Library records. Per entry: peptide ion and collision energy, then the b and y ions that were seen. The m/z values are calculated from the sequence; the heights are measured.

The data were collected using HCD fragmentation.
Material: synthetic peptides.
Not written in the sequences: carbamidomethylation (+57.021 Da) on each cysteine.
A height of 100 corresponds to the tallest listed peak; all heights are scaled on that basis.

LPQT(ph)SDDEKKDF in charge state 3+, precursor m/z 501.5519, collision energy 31
166.086 39 y1+
211.144 24 b2+
269.155 8 y4++
281.113 21 y2+
333.676 47 y5++
339.203 5 b3+
391.190 45 y6++
409.208 39 y3+
448.703 11 y7++
492.219 47 y8++
537.303 32 y4+
611.771 5 b10++
666.346 21 y5+
695.282 100 y11++
722.276 8 b6+
781.373 18 y6+
837.303 13 b7+
896.400 8 y7+
983.432 21 y8+

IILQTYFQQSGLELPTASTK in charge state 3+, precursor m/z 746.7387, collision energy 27
227.175 90 b2+
302.669 26 y6++
468.318 20 b4+
604.330 100 y6+
717.414 57 y7+
732.429 21 b6+
846.457 54 y8+
879.497 21 b7+
959.541 17 y9+
1016.562 41 y10+
1103.594 62 y11+
1279.668 18 b11+

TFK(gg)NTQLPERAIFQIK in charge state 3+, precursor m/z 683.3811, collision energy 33
147.113 35 y1+
249.123 15 b2+
260.197 24 y2+
268.166 2 y4++
388.255 5 y3+
491.261 31 b3+
535.324 12 y4+
551.324 30 y9++
605.304 5 b4+
607.866 15 y10++
671.896 14 y11++
700.868 6 b11++
706.352 3 b5+
722.420 44 y12++
757.410 5 b12++
779.441 100 y13++
830.944 3 b13++
834.410 3 b6+
875.546 3 y7+
900.510 60 y14++
947.495 6 b7+
974.044 4 y15++
1101.641 36 y9+
1214.726 10 y10+
1342.784 4 y11+
1443.832 5 y12+

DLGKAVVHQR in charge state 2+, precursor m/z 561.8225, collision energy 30
175.119 18 y1+
229.118 12 b2+
286.140 5 b3+
303.178 11 y2+
355.209 5 y6++
410.737 2 b8++
414.235 7 b4+
419.256 22 y7++
440.236 30 y3+
447.767 61 y8++
485.272 18 b5+
504.309 38 y9++
539.305 43 y4+
584.340 10 b6+
638.373 46 y5+
683.409 6 b7+
709.410 100 y6+
820.468 6 b8+
837.505 7 y7+
894.527 24 y8+

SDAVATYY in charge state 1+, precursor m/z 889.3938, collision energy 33
182.081 4 y1+
203.066 17 b2+
274.103 100 b3+
345.145 37 y2+
373.172 39 b4+
444.209 14 b5+
446.192 11 y3+
545.257 7 b6+

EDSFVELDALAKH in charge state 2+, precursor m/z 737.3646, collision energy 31
156.077 87 y1+
245.077 32 b2+
284.172 32 y2+
332.109 54 b3+
355.209 35 y3+
448.745 6 y8++
468.293 14 y4+
479.177 23 b4+
498.280 11 y9++
539.330 36 y5+
571.814 11 y10++
578.246 14 b5+
615.330 18 y11++
654.357 41 y6+
672.843 7 y12++
707.288 7 b6+
767.441 55 y7+
896.484 100 y8+
995.552 55 y9+
1006.436 4 b9+
1119.520 10 b10+
1142.620 11 y10+
1229.652 11 y11+

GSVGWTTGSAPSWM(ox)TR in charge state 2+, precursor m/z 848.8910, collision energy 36
145.061 3 b2+
175.119 21 y1+
244.129 5 b3+
276.167 11 y2+
301.151 21 b4+
423.202 14 y3+
487.230 13 b5+
588.278 6 b6+
609.281 6 y4+
696.313 6 y5+
793.366 100 y6+
864.403 29 y7+
951.435 22 y8+
1001.469 10 b11+
1008.457 52 y9+
1109.504 48 y10+
1210.552 48 y11+
1453.653 3 y13+

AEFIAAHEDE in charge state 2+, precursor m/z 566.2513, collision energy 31
148.060 17 y1+
201.087 91 b2+
263.087 5 y2+
348.155 45 b3+
392.130 2 y3+
392.677 4 y7++
461.239 5 b4+
466.211 6 y8++
529.189 40 y4+
532.277 2 b5+
600.226 26 y5+
603.314 2 b6+
671.263 100 y6+
784.347 50 y7+
931.416 58 y8+
984.442 3 b9+
1060.458 3 y9+

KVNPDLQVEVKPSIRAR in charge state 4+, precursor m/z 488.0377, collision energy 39
175.119 100 y1+
228.171 16 b2+
246.156 9 y2+
277.650 5 b5++
301.690 5 y5++
342.214 28 b3+
350.217 67 y6++
414.264 40 y7++
463.798 47 y8++
528.320 74 y9++
554.293 58 b5+
577.854 58 y10++
641.883 19 y11++
667.377 26 b6+
698.425 12 y12++
699.426 65 y6+
755.939 7 y13++
795.436 12 b7+
804.465 7 y14++
827.521 7 y7+

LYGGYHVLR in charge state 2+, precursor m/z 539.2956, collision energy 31
175.119 7 y1+
262.669 4 y4++
277.155 13 b2+
288.203 6 y2+
334.176 3 b3+
344.200 2 y5++
372.711 6 y6++
387.271 8 y3+
391.198 2 b4+
401.222 40 y7++
482.754 55 y8++
524.330 15 y4+
687.394 5 y5+
691.320 2 b6+
744.415 9 y6+
790.388 2 b7+
801.437 100 y7+
903.472 1 b8+
964.500 22 y8+